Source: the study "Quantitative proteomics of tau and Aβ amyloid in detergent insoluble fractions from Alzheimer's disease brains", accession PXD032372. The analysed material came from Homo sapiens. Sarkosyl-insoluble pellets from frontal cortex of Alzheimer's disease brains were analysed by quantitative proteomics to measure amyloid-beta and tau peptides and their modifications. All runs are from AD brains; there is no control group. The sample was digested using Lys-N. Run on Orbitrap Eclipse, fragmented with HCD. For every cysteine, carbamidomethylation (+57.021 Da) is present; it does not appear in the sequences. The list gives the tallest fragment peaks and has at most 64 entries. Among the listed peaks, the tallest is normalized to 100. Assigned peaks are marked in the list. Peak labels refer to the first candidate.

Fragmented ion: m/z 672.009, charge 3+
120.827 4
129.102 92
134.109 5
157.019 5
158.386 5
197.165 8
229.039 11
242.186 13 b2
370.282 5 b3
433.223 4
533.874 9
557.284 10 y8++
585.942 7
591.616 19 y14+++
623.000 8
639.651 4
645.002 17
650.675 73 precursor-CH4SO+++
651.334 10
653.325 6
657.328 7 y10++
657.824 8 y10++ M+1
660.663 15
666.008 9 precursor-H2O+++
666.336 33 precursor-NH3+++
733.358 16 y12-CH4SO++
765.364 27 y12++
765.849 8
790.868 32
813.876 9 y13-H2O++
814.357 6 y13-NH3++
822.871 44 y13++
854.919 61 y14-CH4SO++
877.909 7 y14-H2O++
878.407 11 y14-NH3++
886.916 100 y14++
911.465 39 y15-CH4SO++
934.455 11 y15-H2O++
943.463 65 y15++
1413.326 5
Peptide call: KLKDSEAELQRRHEQM[+15.9949]
Probability correct: 90%
Mods: oxidation on M16
Calculated monoisotopic mass: 2013.0062 Da
Backbone bonds with an ion: 6 of 15
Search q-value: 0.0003
Protein match: Septin-7 (SEPTIN7, Q16181)
Residues: 371-386
Taxon: Homo sapiens
Measured neutral mass: 2013.005 Da
Order taken from the database: S5-E6, A7-E8, L9-M16